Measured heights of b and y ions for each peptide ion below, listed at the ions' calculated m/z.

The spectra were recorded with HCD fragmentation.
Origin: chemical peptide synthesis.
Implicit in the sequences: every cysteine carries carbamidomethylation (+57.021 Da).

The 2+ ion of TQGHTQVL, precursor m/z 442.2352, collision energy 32
132.102 | 73 y1+;
230.114 | 48 b2+;
231.170 | 27 y2+;
263.124 | 6 b5++;
287.135 | 5 b3+;
327.154 | 33 b6++;
376.688 | 3 b7++;
424.194 | 60 b4+;
525.242 | 35 b5+;
597.336 | 3 y5+;
653.300 | 100 b6+;
752.369 | 23 b7+;
782.416 | 3 y7+

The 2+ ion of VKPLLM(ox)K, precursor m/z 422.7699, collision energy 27
147.113 | 16 y1+;
228.171 | 17 b2+;
294.148 | 6 y2+;
309.188 | 7 y5++;
373.236 | 12 y6++;
407.232 | 4 y3+;
520.316 | 3 y4+;
617.369 | 100 y5+

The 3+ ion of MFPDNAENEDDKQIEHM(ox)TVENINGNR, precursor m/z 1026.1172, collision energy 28
175.119 | 32 y1+;
279.116 | 84 b2+;
346.183 | 33 y3+;
650.807 | 33 y11++;
715.328 | 33 y12++;
816.396 | 33 y7+;
899.947 | 45 y15++;
915.464 | 63 y8+;
1016.512 | 70 y9+;
1136.517 | 43 y19++;
1163.547 | 31 y10+;
1399.618 | 100 y24++;
1429.649 | 37 y12+

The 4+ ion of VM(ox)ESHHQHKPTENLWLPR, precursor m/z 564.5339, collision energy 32
136.589 | 1 y2++;
175.119 | 12 y1+;
193.132 | 1 y3++;
247.111 | 7 b2+;
272.172 | 35 y2+;
286.171 | 4 y4++;
342.713 | 2 y5++;
376.154 | 2 b3+;
385.256 | 53 y3+;
433.185 | 2 b7++;
486.558 | 4 b12+++;
501.714 | 2 b8++;
524.572 | 6 b13+++;
552.630 | 5 y13+++;
562.267 | 6 b14+++;
563.306 | 7 y9++;
565.762 | 3 b9++;
571.335 | 100 y4+;
598.317 | 2 y14+++;
600.245 | 3 b5+;
624.293 | 4 b15+++;
627.354 | 9 y10++;
670.342 | 16 y16+++;
684.419 | 12 y5+;
695.883 | 4 y11++;
719.353 | 22 y17+++;
729.333 | 10 b12++;
737.304 | 4 b6+;
786.355 | 19 b13++;
798.462 | 7 y6+;
828.442 | 4 y13++;
842.897 | 13 b14++;
865.362 | 3 b7+;
896.971 | 1 y14++;
935.936 | 1 b15++;
1002.421 | 3 b8+;
1028.552 | 1 y8+;
1125.605 | 14 y9+;
1130.516 | 2 b9+;
1253.700 | 1 y10+

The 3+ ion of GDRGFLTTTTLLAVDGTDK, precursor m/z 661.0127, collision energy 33
147.113 | 33 y1+;
262.140 | 10 y2+;
353.174 | 3 y7++;
363.187 | 10 y3+;
374.193 | 4 b7++;
420.209 | 44 y4+;
424.717 | 4 b8++;
533.247 | 4 b5+;
535.236 | 35 y5+;
634.304 | 60 y6+;
646.331 | 22 b6+;
705.341 | 100 y7+;
747.378 | 23 b7+;
818.425 | 86 y8+;
848.426 | 34 b8+;
904.991 | 4 y17++;
931.509 | 31 y9+;
1050.521 | 24 b10+;
1163.605 | 20 b11+

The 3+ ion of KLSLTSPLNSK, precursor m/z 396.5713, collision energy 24
147.113 | 6 y1+;
234.145 | 6 y2+;
242.186 | 3 b2+;
272.179 | 1 b5++;
279.666 | 91 y5++;
323.182 | 13 y6++;
329.218 | 8 b3+;
348.188 | 25 y3+;
364.221 | 1 b7++;
442.302 | 23 b4+;
461.272 | 26 y4+;
543.350 | 12 b5+;
558.325 | 100 y5+;
630.382 | 12 b6+;
645.357 | 25 y6+;
746.404 | 2 y7+

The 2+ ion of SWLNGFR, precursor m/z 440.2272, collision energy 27
175.119 | 19 y1+;
247.130 | 3 y4++;
274.119 | 49 b2+;
379.209 | 6 y3+;
493.252 | 36 y4+;
606.336 | 100 y5+

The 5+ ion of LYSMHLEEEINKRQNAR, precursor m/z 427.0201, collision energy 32
175.119 | 21 y1+;
246.156 | 4 y2+;
277.155 | 5 b2+;
296.170 | 3 y7+++;
322.683 | 6 y5++;
333.865 | 5 y8+++;
360.199 | 4 y3+;
364.187 | 2 b3+;
376.879 | 2 y9+++;
386.730 | 22 y6++;
443.752 | 69 y7++;
462.908 | 1 y11+++;
488.258 | 11 y4+;
500.294 | 50 y8++;
500.602 | 3 y12+++;
546.289 | 78 y13+++;
564.815 | 36 y9++;
589.969 | 6 y14+++;
618.979 | 23 y15+++;
629.337 | 49 y10++;
632.286 | 2 b5+;
644.359 | 1 y5+;
693.858 | 88 y11++;
750.400 | 100 y12++;
818.929 | 23 y13++

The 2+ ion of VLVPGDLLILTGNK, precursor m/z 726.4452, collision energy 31
147.113 | 1 y1+;
213.160 | 95 b2+;
261.156 | 1 y2+;
312.228 | 9 b3+;
318.177 | 4 y3+;
419.225 | 9 y4+;
532.309 | 17 y5+;
570.835 | 77 y11++;
620.369 | 13 y12++;
645.393 | 17 y6+;
758.477 | 12 y7+;
871.561 | 6 y8+;
986.588 | 7 y9+;
1043.609 | 15 y10+;
1140.662 | 100 y11+;
1239.731 | 8 y12+;
1352.815 | 1 y13+

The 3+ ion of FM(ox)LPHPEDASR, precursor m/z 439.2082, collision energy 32
175.119 | 6 y1+;
262.151 | 1 y2+;
295.111 | 13 b2+;
333.188 | 16 y3+;
337.659 | 36 y6++;
406.188 | 32 y7++;
408.195 | 3 b3+;
448.215 | 23 y4+;
454.715 | 24 y8++;
511.257 | 7 y9++;
577.258 | 23 y5+;
584.774 | 9 y10++;
642.307 | 2 b5+;
674.310 | 100 y6+;
811.369 | 12 y7+;
908.422 | 17 y8+

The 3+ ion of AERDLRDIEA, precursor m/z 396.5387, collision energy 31
201.087 | 11 b2+;
371.204 | 5 b6++;
428.717 | 100 b7++;
472.215 | 12 b4+;
485.259 | 7 b8++;
549.781 | 10 b9++;
585.299 | 1 b5+